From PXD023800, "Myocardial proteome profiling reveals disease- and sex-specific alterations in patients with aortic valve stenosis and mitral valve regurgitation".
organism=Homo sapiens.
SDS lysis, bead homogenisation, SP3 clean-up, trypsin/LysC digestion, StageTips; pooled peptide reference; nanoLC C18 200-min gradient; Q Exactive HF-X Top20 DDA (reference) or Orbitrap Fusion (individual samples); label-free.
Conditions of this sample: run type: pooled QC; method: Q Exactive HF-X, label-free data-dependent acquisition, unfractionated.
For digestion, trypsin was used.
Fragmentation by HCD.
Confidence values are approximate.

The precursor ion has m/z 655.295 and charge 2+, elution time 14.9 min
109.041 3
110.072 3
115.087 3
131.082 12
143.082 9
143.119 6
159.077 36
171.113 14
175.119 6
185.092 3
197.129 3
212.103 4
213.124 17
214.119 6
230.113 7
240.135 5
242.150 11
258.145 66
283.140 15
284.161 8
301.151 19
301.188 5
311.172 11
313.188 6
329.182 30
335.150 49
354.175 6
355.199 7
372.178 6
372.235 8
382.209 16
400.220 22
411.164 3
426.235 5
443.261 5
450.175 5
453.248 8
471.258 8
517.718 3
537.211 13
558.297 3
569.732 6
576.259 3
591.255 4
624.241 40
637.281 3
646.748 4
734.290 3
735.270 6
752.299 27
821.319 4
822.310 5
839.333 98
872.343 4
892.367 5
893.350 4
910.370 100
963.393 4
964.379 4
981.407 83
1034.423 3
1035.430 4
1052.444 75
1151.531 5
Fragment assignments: {"175.12": "y1", "335.15": "y2", "450.18": "y3", "537.21": "y4", "624.24": "y5", "752.30": "y6", "839.33": "y7", "910.37": "y8", "981.41": "y9", "1052.44": "y10", "576.26": "y11 2+", "159.08": "b2", "258.15": "b3", "329.18": "b4", "400.22": "b5", "471.26": "b6", "734.29": "y6-H2O", "735.27": "y6-NH3", "821.32": "y7-H2O", "822.31": "y7-NH3", "411.16": "y7-H2O 2+", "892.37": "y8-H2O", "893.35": "y8-NH3", "963.39": "y9-H2O", "964.38": "y9-NH3", "517.72": "y10-H2O 2+", "240.14": "b3-H2O", "311.17": "b4-H2O", "382.21": "b5-H2O", "453.25": "b6-H2O", "131.08": "a2", "301.19": "a4", "443.26": "a6", "115.09": "internal AA-CO", "143.08": "internal AA", "143.12": "internal AV-CO", "171.11": "internal AV", "212.10": "internal AAS-H2O", "214.12": "internal AAA", "230.11": "internal AAS", "242.15": "internal AVA", "301.15": "internal AAAS", "313.19": "internal AVAA"}
Best hit: SAVAAASQSSDC(cam)R, firm
PTMs: carbamidomethylation on C12 | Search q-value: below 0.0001 | Protein: Isoform 10 of Sorbin and SH3 domain-containing protein 2 (SORBS2, O94875-10) | Neutral mass: 1308.575 Da | Order not fixed by the main ion series: S1-A2